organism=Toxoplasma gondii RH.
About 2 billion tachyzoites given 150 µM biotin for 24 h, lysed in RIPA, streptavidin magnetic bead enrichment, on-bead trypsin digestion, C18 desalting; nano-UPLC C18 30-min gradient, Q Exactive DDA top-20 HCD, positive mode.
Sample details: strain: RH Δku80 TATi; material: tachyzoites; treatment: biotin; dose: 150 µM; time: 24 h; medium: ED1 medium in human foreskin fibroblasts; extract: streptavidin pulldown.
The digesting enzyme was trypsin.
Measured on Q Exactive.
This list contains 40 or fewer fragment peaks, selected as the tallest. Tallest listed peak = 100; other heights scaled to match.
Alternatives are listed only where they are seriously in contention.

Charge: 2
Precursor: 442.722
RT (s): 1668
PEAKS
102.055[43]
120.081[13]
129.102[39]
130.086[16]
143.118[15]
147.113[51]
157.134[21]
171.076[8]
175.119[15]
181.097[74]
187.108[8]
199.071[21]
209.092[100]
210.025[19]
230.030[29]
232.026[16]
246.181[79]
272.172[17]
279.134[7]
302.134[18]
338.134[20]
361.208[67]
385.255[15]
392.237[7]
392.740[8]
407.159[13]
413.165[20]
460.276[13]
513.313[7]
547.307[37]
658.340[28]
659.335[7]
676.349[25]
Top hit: (-17.03)-QPESVDVK
Confidence: confident
Formula: C38H61N9O15
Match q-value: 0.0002
From protein: Inner membrane complex protein 20 (BN1205_019390, B9Q6D5)
Protein positions: 189-196
Species: Toxoplasma gondii
Precursor neutral mass: 883.429 Da
What each peak is:
ion	m/z
E immonium	102.055
y1-H2O	129.102
y1-NH3	130.086
y1	147.113
a2	181.097
internal SV	187.108
b2	209.092
y2	246.181
internal SVD	302.134
b3	338.134
y3	361.208
b4-H2O	407.159
y4	460.276
y5	547.307
y6-H2O	658.340
y6	676.349